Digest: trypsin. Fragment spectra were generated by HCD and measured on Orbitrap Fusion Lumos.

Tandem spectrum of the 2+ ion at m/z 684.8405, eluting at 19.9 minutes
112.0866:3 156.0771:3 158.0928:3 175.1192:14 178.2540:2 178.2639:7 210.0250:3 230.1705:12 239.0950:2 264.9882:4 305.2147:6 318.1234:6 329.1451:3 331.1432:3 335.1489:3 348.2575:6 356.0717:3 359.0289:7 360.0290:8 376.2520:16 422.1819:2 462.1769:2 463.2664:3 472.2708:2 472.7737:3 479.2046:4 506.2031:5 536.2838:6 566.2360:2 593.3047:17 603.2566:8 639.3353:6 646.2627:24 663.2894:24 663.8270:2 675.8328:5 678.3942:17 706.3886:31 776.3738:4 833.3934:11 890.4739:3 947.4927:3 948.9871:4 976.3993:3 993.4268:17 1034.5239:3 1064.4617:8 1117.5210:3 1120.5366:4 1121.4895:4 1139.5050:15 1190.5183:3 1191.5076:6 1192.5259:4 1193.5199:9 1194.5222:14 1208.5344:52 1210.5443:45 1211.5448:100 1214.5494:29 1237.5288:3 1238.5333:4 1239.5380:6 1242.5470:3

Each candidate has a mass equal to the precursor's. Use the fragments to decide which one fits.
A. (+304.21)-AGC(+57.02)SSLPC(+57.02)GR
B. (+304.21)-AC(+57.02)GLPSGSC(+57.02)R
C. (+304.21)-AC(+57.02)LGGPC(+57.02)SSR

Answer: B
Matched fragment ions of the b and y series: 5 for A, 16 for B and 7 for C.

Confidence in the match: 0.99
Labelled peaks: 175.1192 y1; 335.1489 y2; 422.1819 y3; 479.2046 y4; 566.2360 y5; 663.2894 y6; 776.3738 y7; 833.3934 y8; 993.4268 y9; 376.2520 b1; 536.2838 b2; 593.3047 b3; 706.3886 b4; 890.4739 b6; 947.4927 b7; 1034.5239 b8; 158.0928 y1-NH3; 318.1234 y2-NH3; 462.1769 y4-NH3; 646.2627 y6-NH3; 976.3993 y9-NH3; 348.2575 a1; 678.3942 a4; 675.8328 precursor-H2O^2; 329.1451 internal PSGS; 331.1432 internal C(+57.02)GL; 112.0866 Imm-R-NH3; 305.2147 cleaved tag